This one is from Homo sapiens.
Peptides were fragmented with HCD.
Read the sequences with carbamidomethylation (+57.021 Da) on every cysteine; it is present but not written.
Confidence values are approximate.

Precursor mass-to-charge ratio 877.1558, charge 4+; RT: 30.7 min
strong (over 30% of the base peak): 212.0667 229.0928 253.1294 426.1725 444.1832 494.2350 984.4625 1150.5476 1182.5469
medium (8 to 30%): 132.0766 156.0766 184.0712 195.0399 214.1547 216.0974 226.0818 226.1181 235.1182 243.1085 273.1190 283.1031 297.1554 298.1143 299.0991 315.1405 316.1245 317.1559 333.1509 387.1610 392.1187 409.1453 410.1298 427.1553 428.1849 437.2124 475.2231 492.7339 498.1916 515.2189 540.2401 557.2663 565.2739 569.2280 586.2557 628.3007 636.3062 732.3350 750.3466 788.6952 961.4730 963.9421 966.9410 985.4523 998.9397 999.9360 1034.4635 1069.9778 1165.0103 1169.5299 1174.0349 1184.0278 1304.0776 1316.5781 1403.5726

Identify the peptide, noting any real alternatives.
NNSQIASGQNQPQAAAGSHQLSM(ox)GQPHNAAGPSPH
Confidence: very high, 99%

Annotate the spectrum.
156.0766 is y1; 212.0667 is b2-NH3; 216.0974 is internal SQ; 226.1181 is internal QP; 229.0928 is b2; 235.1182 is y2-H2O; 243.1085 is internal QN; 253.1294 is y2; 273.1190 is internal SGQ; 297.1554 is internal PQA; 298.1143 is b3-H2O; 299.0991 is b3-NH3; 316.1245 is b3; 387.1610 is internal SGQN; 426.1725 is b4-H2O; 427.1553 is b4-NH3; 428.1849 is internal GQNQ; 437.2124 is y4; 444.1832 is b4; 492.7339 is y10 2+; 494.2350 is y5; 540.2401 is b5-NH3; 557.2663 is b5; 565.2739 is y6; 628.3007 is b6; 636.3062 is y7; 732.3350 is y8-H2O; 750.3466 is y8; 788.6952 is y24 3+; 984.4625 is y10; 1034.4635 is y21 2+; 1069.9778 is y22 2+; 1150.5476 is y24-CH4SO 2+; 1169.5299 is y12; 1174.0349 is y24-NH3 2+; 1182.5469 is y24 2+; 1316.5781 is y13

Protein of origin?
Rho GTPase-activating protein 17 (ARHGAP17, Q68EM7), residues 593 to 627.

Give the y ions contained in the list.
y1, y2, y4, y5, y6, y7, y8, y10, y12, y13, y21, y22 and y24.